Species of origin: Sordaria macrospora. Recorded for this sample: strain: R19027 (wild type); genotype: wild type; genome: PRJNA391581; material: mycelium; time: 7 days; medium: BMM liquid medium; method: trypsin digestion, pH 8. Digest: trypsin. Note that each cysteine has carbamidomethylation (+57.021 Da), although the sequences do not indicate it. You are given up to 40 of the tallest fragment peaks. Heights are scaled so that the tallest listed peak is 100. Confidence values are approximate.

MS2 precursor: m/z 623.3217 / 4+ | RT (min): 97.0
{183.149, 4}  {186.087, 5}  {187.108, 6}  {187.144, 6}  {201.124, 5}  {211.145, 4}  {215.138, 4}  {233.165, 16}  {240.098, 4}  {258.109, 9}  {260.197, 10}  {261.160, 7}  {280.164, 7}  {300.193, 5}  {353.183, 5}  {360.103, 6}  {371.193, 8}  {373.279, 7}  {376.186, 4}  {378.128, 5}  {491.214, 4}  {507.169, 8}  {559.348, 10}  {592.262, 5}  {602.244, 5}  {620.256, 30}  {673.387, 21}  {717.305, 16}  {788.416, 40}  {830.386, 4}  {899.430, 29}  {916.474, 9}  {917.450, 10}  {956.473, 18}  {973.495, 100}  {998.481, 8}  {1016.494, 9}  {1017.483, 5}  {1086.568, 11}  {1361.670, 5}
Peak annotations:
973.50 y9
788.42 y7
620.26 b5
673.39 y6
956.47 y9-17
233.17 a2
717.31 b6
1086.57 y10
559.35 y5
260.20 y2
916.47 y8
1016.49 b9
998.48 b9-18
507.17 int FDDE
261.16 b2
373.28 y3
360.10 int DDE
187.14 y3(2+)
187.11 int SV
300.19 int LSV
201.12 int LS
378.13 int FDD
186.09 int GQ
602.24 b5-18
592.26 a5
491.21 b4
211.15 int PL
183.15 int PL-28
830.39 b7
376.19 b3
215.14 int TI
Peptide candidates:
1. IFDDEPLSVLSSTIGQDNGEILK (99%)
Elemental formula: C109H176N26O40 | Precursor mass error: +1.6 ppm | Share of listed intensity explained: 83% | Backbone bonds with an ion: 15 of 22 | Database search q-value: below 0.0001 | Protein: V-type proton ATPase subunit C (SMACR_08457, A0A8S8ZI23) | Location: 16-38 | Organism: Sordaria macrospora | Precursor neutral mass: 2489.258 Da | Residues the ladder does not order: I1-F2, S8-V9, L10-T13, G19-E20, L22-K23